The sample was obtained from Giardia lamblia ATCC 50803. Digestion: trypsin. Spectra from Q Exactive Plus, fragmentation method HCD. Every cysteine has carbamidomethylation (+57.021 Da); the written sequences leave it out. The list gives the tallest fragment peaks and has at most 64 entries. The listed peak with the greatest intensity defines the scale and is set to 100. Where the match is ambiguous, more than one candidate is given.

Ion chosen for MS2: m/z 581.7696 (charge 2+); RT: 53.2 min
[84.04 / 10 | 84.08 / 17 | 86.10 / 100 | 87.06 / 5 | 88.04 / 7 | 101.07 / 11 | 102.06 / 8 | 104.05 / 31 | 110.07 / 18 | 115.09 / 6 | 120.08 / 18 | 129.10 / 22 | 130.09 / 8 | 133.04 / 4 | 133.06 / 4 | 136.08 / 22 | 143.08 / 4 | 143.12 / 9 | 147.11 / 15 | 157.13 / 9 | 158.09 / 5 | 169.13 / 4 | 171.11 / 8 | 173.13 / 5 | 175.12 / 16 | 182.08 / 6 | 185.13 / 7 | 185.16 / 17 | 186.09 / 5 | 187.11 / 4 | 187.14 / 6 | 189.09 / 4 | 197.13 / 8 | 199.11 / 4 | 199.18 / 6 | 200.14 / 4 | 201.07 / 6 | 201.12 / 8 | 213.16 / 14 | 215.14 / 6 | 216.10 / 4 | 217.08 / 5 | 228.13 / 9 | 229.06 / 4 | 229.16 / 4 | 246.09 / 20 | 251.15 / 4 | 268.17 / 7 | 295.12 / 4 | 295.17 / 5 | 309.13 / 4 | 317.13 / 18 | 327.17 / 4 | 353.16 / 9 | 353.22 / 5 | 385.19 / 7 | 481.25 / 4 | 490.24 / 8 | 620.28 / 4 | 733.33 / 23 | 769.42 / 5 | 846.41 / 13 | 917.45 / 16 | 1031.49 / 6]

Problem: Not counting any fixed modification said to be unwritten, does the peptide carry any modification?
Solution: No, there is none to report.

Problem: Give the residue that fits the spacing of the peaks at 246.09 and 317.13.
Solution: Here the gap is 71.04, a match for alanine (A) with its residue mass of 71.04.

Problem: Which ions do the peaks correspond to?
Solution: 175.12: y1; 490.24: y3; 733.33: y5; 846.41: y6; 917.45: y7; 1031.49: y8; 246.09: b2; 317.13: b3; 158.09: y1-NH3; 229.06: b2-NH3; 84.04: immonium E-H2O; 86.10: immonium L/I; 87.06: immonium N; 102.06: immonium E; 104.05: immonium M

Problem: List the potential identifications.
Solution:
  MNAINEWER, very high

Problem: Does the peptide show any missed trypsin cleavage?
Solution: None present.

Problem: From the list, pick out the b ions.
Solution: b2 and b3.